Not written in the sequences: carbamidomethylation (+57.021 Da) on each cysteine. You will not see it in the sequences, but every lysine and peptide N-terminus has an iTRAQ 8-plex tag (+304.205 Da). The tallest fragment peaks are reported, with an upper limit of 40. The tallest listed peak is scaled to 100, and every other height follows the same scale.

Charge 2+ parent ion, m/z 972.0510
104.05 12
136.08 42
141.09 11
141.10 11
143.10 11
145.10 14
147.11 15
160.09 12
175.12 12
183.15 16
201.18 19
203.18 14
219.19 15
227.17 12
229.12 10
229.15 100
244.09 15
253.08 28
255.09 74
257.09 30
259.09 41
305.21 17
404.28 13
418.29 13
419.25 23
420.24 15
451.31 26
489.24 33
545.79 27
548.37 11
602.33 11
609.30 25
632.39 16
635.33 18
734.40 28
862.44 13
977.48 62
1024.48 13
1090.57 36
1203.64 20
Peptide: SENVQDLLLLDVAPL
ID confidence: very high, 99%
Mods: only the fixed ones | Molecular formula: C80[13C]7H147N20[15N]O28 | Error: -2.8 ppm | Share of listed intensity explained: 32% | Protein: Heat shock 70 kDa protein 1A (HSPA1A, P0DMV8) | Species: Homo sapiens | Neutral mass: 1942.087 Da | Peptide ends: one end was not made by the enzyme | Order not fixed by the main ion series: S1-N3, L9-A13, P14-L15
Peaks accounted for:
- y2, 229.15
- whole tag, 305.21
- b3, 635.33
- b4, 734.40
- b5, 862.44
- b6, 977.48
- b7, 1090.57
- b8, 1203.64

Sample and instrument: This one is from Homo sapiens. Experimental condition: material: uterosacral ligament connective tissue. Enzyme used for proteolysis: trypsin. For these measurements the instrument was Q Exactive.